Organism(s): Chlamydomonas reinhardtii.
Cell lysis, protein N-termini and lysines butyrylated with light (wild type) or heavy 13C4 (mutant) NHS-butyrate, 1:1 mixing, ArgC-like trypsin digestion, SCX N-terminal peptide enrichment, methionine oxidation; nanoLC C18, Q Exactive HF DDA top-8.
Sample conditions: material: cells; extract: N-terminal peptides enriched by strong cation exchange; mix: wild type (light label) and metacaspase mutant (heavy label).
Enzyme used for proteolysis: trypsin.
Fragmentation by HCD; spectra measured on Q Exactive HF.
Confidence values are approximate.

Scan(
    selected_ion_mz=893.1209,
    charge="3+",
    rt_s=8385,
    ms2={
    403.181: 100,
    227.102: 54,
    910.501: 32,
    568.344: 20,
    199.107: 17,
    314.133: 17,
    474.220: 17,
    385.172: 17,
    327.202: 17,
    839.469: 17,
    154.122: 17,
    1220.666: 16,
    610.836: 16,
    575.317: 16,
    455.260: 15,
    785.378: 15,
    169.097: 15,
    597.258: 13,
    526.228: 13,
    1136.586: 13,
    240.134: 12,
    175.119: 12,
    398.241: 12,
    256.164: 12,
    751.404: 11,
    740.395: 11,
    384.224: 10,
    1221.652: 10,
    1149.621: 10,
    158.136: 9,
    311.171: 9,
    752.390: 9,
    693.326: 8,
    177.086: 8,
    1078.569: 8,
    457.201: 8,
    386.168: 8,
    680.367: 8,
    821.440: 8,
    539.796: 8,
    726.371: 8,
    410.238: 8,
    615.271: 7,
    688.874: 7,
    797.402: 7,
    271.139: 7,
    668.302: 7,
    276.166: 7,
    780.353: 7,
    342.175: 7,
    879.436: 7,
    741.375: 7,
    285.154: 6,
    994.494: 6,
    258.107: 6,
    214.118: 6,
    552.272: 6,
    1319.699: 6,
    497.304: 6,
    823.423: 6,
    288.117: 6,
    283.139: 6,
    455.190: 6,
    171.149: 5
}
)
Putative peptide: ALAAAGLGDVAPAAAVGGGVAGGEAAASAPESA
ID confidence: very likely, 90%
Other possibilities: -
Mods: none
Backbone bonds with an ion: 14 of 32
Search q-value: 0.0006
Protein's organism: Chlamydomonas reinhardtii
Measured neutral mass: 2676.341 Da
Order not fixed by the main ion series: A1-A3, G8-D9, P12-A13, V16-S28, P30-E31, S32-A33
Peaks accounted for: internal AP = 169.10; y2 = 177.09; internal PE-CO = 199.11; internal AAA = 214.12; internal PE = 227.10; internal APA = 240.13; b3 = 256.16; internal GEA = 258.11; internal AAAG = 271.14; internal AVGG = 285.15; y3-H2O = 288.12; internal APAA = 311.17; internal PES = 314.13; b4 = 327.20; y4-H2O = 385.17; b5 = 398.24; y4 = 403.18; internal PAAAV = 410.24; b6 = 455.26; y5 = 474.22; b7 = 568.34; b9 = 740.40; b10-H2O = 821.44; b10 = 839.47; b11 = 910.50; b13 = 1078.57; b14 = 1149.62; b15 = 1220.67